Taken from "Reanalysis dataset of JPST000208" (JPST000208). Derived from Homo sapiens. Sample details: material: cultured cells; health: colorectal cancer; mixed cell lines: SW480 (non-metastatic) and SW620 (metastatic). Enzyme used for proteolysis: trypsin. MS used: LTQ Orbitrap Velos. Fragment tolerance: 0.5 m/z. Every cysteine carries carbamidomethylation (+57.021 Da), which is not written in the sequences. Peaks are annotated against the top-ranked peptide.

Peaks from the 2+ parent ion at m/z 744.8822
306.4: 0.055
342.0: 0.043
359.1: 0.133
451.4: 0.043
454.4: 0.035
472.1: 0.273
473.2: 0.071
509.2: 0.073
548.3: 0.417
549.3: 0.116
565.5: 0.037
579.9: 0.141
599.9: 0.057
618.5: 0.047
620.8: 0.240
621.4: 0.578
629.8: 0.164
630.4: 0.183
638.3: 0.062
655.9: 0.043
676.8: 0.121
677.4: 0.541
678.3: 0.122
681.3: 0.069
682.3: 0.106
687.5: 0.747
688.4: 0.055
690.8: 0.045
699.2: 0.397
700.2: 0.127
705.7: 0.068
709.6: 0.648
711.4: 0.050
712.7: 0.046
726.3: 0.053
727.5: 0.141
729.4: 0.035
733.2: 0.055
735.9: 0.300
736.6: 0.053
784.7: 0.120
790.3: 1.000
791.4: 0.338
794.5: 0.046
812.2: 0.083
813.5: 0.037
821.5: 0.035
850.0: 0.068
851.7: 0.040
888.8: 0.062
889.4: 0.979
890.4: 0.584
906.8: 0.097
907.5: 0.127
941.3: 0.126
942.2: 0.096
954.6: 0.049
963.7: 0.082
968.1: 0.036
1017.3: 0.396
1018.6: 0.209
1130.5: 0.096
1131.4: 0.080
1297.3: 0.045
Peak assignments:
y4 548.3
y5 +E 677.4
y6 +I 790.3
y7 +V 889.4
y8 +K 1017.3
y8²⁺ 509.2
y9 +L 1130.5
y10²⁺ +Q 629.8
y11²⁺ +D 687.5
b3 +DDQ 359.1
b4 +L 472.1
b6 +KV 699.2
b7 +I 812.2
b8 +E 941.3
y10-H2O²⁺ 620.8
b3-NH3 342.0
b6-H2O 681.3
b6-NH3 682.3
b7-H2O 794.5
precursor-H2O²⁺ 735.9
b4 isotope 473.2
y4 isotope 549.3
y5 isotope 678.3
b6 isotope 700.2
y6 isotope 791.4
y7 isotope 890.4
b8 isotope 942.2
y9 isotope 1131.4
Call: DDQLKVIECNVR
Estimated confidence: 0.99
PTMs: only the fixed ones
Formula: C61H105N19O22S
Precursor mass error: +6.5 ppm
Share of listed intensity explained: 68%
Source protein: Multifunctional protein CAD (CAD, P27708)
Location: 1207-1218
Order not fixed by the main ion series: C9-R12